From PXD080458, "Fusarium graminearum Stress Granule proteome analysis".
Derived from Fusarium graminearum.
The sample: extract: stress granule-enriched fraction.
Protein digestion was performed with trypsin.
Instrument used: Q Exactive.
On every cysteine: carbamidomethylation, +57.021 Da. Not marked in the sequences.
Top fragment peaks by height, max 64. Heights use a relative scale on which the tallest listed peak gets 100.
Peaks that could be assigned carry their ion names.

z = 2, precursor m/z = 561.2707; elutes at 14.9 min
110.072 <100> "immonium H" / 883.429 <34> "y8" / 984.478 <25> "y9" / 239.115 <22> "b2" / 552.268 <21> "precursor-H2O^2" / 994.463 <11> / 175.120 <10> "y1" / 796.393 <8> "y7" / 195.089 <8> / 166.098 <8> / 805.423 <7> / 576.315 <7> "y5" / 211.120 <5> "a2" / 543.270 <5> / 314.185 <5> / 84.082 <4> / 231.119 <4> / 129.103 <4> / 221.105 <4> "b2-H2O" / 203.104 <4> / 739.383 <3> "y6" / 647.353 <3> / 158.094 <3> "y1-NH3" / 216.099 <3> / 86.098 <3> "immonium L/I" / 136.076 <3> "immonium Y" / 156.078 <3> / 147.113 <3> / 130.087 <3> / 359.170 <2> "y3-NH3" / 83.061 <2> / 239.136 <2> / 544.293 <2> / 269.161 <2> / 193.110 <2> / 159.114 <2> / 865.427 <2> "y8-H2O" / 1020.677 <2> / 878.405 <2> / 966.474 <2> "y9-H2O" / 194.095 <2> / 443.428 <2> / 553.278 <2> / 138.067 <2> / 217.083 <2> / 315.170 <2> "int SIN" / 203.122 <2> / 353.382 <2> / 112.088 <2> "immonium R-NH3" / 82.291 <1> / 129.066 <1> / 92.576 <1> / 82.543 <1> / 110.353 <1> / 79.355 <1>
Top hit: HTSGYSINSR (prob. 99%)
Formula: C46H72N16O17; Mass error: +0.6 ppm; Measured neutral mass: 1120.527 Da